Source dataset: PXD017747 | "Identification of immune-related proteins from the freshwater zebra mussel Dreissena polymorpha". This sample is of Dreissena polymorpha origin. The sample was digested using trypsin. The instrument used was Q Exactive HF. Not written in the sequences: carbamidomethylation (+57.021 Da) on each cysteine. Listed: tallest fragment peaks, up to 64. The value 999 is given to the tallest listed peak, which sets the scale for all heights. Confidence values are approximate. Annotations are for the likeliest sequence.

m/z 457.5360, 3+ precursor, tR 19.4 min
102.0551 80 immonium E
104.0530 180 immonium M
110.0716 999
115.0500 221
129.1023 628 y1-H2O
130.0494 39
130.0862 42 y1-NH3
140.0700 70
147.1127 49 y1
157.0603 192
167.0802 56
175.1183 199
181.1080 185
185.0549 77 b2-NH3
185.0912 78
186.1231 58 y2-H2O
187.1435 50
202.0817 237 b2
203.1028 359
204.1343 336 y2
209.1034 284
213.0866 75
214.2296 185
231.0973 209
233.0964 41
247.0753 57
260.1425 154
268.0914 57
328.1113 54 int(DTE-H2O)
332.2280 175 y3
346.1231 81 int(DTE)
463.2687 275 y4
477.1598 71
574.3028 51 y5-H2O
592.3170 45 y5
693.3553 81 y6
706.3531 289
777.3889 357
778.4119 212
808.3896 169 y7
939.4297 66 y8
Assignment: SNTEMDTEMKGK
Confidence: very strong
Monoisotopic mass: 1369.5854 Da
Matched intensity: 38%
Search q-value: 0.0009
Neutral mass: 1369.586 Da
Order taken from the database: S1-N2, T3-E4